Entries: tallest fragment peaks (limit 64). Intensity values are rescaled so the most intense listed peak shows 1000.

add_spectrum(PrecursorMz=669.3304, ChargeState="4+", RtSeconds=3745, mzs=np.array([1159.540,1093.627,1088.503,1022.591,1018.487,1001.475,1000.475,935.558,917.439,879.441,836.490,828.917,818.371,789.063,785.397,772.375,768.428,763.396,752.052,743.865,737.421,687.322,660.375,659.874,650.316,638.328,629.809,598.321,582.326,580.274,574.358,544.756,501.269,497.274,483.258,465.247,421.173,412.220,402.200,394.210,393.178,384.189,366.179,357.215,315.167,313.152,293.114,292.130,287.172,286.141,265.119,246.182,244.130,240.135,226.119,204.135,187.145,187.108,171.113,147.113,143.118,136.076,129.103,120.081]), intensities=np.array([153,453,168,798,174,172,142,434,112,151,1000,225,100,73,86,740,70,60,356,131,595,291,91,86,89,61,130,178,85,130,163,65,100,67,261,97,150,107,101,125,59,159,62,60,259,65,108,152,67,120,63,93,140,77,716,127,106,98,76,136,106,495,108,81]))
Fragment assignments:
147.113,y1 +K
204.135,y2 +G
638.328,y5 +YRD
785.397,y6 +F
1001.475,y8 +SE
1088.503,y9 +S
544.756,y9++
1159.540,y10 +A
580.274,y10++
629.809,y11++ +V
687.322,y12++ +D
743.865,y13++ +L
772.375,y14++ +G
828.917,y15++ +I
879.441,y16++ +T
752.052,y21+++
292.130,b3 +AGY
421.173,b4 +E
818.371,b8
917.439,b9 +V
1018.487,b10 +T
129.103,y1-H2O
187.108,y2-NH3
1000.475,b10-H2O
393.178,a4
286.141,int GLD
412.220,int EPGK
497.274,int PGKDV
598.321,int PGKDVT
120.081,imm. F
136.076,imm. Y
Match: AGYEPGKDVTIGLDVASSEFYRDGK
Estimated confidence: 99%
Modifications: none | Molecular formula: C118H180N30O41 | Calculated mass: 2673.2922 Da | Error: +0.1 ppm | Bond coverage: 16 of 24 | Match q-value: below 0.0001 | Precursor neutral mass: 2673.292 Da | Order not shown by the fragments: A1-Y3, P5-D8, S18-E19, Y21-D23
Looks chimeric with: GSVASVVYNTLVK [z=2] - b3 244.130, y2 246.182, b4 315.167, b5 402.200, b6 501.269, y5 574.358, y6 737.421, b8 763.396, y7 836.490, y8 935.558, y9 1022.591, y10 1093.627

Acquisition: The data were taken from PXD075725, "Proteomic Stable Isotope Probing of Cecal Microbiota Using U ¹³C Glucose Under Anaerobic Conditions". Sample conditions: organism: mouse cecal microbiota; treatment: 100% U-13C glucose labelling; medium: deoxygenated M9 medium with 0.3 g/L sodium thioglycolate; setting: anaerobic incubation. The digesting enzyme was trypsin. Measured on Orbitrap Fusion Lumos (HCD).